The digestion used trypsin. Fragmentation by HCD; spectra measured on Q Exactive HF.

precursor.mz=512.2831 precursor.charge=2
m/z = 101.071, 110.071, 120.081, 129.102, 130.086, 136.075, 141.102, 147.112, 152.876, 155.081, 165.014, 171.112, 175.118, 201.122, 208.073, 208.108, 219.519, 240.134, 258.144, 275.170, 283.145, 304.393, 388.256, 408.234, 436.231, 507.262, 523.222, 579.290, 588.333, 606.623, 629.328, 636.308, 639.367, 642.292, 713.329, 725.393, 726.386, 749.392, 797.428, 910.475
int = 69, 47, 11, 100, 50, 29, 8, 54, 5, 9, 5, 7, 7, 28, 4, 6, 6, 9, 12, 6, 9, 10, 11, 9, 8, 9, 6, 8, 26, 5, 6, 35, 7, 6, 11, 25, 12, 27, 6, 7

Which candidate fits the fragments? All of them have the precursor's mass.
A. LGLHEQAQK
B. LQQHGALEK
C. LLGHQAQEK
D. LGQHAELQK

Best fit: D
For the b and y ions, the match counts are 5 for A, 3 for B, 2 for C and 11 for D.

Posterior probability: 0.99
Matched peaks:
y1-H2O	129.102
imm. Q	101.071
y1	147.112
y1-NH3	130.086
imm. H	110.071
b6	636.308
b7	749.392
y5	588.333
y6	725.393
y2-NH3	258.144
y3	388.256
a4	408.234
b5	507.262
b4	436.231
b2	171.112
y8	910.475
y2	275.170